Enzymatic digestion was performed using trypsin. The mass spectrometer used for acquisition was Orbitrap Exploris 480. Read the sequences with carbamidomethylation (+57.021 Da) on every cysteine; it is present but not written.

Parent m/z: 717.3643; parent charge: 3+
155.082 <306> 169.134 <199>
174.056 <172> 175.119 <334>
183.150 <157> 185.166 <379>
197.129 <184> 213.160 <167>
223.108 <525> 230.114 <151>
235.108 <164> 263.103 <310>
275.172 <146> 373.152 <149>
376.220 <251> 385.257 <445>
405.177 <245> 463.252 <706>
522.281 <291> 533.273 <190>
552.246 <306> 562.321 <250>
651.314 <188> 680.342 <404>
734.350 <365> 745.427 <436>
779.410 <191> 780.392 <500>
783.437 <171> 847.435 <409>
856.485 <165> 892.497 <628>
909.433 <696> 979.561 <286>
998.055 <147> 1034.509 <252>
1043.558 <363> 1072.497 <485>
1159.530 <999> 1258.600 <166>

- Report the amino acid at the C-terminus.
  Lysine [K].

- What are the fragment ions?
  275.172 [y2 +QK]; 376.220 [y3 +T]; 463.252 [y4 +S]; 562.321 [y5 +V]; 780.392 [y6 +W[Dioxidation]]; 909.433 [y7 +E]; 1072.497 [y8 +Y]; 1159.530 [y9 +S]; 1258.600 [y10 +V]; 213.160 [b2 +VL]; 745.427 [b7]; 892.497 [b8 +F]; 185.166 [a2]; 155.082 [internal-PG]; 230.114 [internal-TQ]; 405.177 [internal-W[Dioxidation]VS]; 552.246 [internal-PGSYF]; 651.314 [internal-PGSYFV]

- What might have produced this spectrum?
  - VLKPGSYFVSYEW[Dioxidation]VSTQK, good

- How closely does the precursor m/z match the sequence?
  By calculation the m/z is 717.3650, which means an error of -1.0 ppm.

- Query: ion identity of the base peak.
  At m/z 1159.530 the ion is y9, which denotes the last 9 residues (SYEWVSTQK), charge 1+.